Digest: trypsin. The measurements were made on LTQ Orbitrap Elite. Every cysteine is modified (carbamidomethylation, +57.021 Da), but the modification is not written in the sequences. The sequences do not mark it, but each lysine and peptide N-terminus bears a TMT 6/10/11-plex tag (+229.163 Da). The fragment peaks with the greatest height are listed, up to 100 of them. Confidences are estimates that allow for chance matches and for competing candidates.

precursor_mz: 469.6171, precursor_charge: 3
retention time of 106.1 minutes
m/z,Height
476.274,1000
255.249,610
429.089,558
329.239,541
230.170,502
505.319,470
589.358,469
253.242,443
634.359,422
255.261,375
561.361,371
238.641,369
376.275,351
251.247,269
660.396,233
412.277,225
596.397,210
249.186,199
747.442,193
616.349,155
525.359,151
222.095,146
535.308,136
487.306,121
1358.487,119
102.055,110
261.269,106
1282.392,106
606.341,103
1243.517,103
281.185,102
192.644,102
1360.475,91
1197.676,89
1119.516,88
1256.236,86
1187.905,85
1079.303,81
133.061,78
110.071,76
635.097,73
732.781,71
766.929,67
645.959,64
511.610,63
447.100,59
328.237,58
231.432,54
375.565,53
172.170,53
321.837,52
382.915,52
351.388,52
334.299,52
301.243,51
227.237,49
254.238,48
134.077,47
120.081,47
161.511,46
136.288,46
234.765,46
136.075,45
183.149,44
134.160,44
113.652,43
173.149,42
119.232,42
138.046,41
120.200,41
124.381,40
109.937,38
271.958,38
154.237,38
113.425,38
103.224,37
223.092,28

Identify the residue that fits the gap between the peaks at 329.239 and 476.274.
A gap of 147.035 fits methionine (M) with oxidation, residue mass 147.035.

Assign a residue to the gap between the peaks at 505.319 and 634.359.
The distance between the peaks is 129.040, which fits the residue mass of glutamate (E), 129.043.

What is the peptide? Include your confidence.
VM[Oxidation]IALEEK
Posterior probability: 0.99

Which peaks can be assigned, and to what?
| m/z | ion |
|---|---|
| 102.055 | immonium E |
| 230.170 | whole tag |
| 301.243 | a1 |
| 329.239 | b1 |
| 376.275 | y1 |
| 412.277 | b2-CH4SO |
| 476.274 | b2 |
| 487.306 | y2-H2O |
| 505.319 | y2 |
| 525.359 | b3-CH4SO |
| 561.361 | a3 |
| 589.358 | b3 |
| 596.397 | b4-CH4SO |
| 616.349 | y3-H2O |
| 634.359 | y3 |
| 660.396 | b4 |
| 747.442 | y4 |

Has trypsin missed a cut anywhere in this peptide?
Zero missed sites.

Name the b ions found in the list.
b1, b2, b3 and b4.

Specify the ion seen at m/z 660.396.
m/z 660.396, ion b4, the first 4 residues (VMIA), charge 1+.

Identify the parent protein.
Glutathione S-transferase rho (A0A3Q2E7J5), residues 64 to 71 (shared; other genes: 2).